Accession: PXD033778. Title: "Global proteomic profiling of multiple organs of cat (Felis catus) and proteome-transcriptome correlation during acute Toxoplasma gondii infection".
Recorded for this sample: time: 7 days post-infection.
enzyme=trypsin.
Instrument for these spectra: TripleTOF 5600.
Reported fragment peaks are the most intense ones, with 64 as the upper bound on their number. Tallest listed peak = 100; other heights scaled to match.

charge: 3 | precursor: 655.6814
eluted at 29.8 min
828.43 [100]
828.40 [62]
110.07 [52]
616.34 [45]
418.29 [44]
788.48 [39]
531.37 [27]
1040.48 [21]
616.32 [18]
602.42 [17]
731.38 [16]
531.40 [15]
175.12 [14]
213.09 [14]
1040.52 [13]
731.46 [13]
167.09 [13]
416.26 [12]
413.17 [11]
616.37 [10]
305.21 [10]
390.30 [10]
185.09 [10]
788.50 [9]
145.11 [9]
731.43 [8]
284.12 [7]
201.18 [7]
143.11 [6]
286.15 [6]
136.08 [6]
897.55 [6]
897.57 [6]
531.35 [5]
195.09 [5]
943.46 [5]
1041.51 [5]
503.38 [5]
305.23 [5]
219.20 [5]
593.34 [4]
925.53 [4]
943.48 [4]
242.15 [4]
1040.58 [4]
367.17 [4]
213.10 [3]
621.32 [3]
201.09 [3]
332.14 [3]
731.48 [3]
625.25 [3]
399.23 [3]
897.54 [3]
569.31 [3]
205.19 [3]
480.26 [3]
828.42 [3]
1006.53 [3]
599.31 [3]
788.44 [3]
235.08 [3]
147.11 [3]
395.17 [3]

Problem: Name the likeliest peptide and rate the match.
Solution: (itraq8)-LLAEGHPDPDAELQR
Est. probability: 99%
Alternative assignments: none in contention

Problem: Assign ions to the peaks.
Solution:
Imm-H: 110.07
y(1): 175.12
int PD-CO: 185.09
int GH: 195.09
int AE: 201.09
int PD: 213.09
int LQ: 242.15
int PDA: 284.12
y(2)-NH3: 286.15
a(1): 390.30
int AEGH: 395.17
y(3)-NH3: 399.23
int PDAE: 413.17
y(3): 416.26
b(1): 418.29
b(2): 531.37
b(8)(2+): 569.31
y(5)-NH3: 599.31
b(3): 602.42
y(5): 616.34
y(6): 731.38
b(4): 731.46
b(5): 788.48
y(7): 828.42
a(6): 897.55
b(6): 925.53
y(8): 943.46
y(9): 1040.48

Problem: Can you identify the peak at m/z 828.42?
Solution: m/z 828.42 corresponds to y(7), i.e. the last 7 residues (PDAELQR), charge 1+.